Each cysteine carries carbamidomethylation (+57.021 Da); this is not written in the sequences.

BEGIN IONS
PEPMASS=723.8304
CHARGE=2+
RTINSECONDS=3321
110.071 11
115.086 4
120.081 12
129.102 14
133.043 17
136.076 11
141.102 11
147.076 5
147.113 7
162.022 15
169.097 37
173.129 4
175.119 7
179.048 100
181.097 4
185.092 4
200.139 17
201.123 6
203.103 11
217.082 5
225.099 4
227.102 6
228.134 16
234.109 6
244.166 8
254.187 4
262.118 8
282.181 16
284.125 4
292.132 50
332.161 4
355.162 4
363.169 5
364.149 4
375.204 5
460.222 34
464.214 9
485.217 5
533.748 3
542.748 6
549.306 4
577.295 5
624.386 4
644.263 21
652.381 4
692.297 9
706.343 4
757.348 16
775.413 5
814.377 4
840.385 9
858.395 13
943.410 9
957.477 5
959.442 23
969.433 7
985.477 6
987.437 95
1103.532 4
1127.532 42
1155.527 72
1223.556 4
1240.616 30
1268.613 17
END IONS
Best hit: AGDREDITEPAIC (very high, 99%)
Modified residues: only the fixed ones
Calculated mass: 1445.6457 Da
Intensity explained: 70%
Bonds covered: 7 of 12
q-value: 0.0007
Protein: Catenin beta-1 (CTNNB1, Q0VCX4)
Order not fixed by the main ion series: A1-D6
Assigned peaks: {"y1": 179.048, "b9": 987.437, "b11": 1155.527, "y2": 292.132, "a11": 1127.532, "int. PA": 169.097, "y4": 460.222, "a12": 1240.616, "a9": 959.442, "b6": 644.263, "b12": 1268.613, "imm(C(cam))": 133.043, "b7": 757.348, "int. PAI": 282.181, "b8": 858.395, "int. PA-CO": 141.102, "b8-H2O": 840.385, "b9-H2O": 969.433, "b10 2+": 542.748, "int. EP": 227.102, "y3": 363.169, "b9-H2O 2+": 485.217, "b10-H2O 2+": 533.748}

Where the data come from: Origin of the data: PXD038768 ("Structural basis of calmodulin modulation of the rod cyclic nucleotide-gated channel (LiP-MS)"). The sample comes from Bos taurus. Recorded for this sample: material: rod outer segment membranes. enzyme=trypsin. Fragment spectra were generated by HCD and measured on Orbitrap Exploris 480.